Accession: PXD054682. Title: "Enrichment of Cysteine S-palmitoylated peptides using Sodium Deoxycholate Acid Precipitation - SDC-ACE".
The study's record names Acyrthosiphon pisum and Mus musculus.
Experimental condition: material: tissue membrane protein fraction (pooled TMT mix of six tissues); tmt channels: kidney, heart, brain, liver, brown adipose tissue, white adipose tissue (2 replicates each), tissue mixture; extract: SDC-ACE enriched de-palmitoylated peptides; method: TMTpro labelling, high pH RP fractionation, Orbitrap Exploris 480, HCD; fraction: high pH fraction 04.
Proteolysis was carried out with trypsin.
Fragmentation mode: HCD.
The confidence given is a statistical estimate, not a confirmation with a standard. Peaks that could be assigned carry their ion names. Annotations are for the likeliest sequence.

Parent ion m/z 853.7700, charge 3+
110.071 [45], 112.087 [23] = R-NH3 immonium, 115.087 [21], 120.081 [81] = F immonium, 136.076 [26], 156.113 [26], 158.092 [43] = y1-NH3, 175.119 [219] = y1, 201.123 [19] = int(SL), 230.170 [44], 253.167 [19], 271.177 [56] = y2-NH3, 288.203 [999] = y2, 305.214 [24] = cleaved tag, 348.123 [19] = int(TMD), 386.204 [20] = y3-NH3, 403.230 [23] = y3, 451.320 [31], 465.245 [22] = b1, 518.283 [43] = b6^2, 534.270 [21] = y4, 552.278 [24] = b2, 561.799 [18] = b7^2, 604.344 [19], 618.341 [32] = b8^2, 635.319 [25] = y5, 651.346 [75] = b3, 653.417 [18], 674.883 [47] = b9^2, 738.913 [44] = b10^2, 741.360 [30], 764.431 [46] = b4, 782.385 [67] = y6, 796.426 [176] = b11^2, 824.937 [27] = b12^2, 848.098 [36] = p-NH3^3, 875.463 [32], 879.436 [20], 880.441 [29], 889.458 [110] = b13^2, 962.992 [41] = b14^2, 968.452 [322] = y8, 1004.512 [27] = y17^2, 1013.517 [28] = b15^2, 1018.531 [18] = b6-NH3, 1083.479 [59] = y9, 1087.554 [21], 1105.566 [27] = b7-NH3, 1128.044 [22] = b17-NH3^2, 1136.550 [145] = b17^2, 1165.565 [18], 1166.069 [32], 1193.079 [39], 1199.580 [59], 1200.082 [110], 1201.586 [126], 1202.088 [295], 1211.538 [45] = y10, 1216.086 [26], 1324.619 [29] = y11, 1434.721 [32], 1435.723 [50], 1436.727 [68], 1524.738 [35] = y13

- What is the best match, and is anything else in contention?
  (tmtpro)-C(cam)SVIRDSLLQDGEFTMDLR
Probability correct: 0.99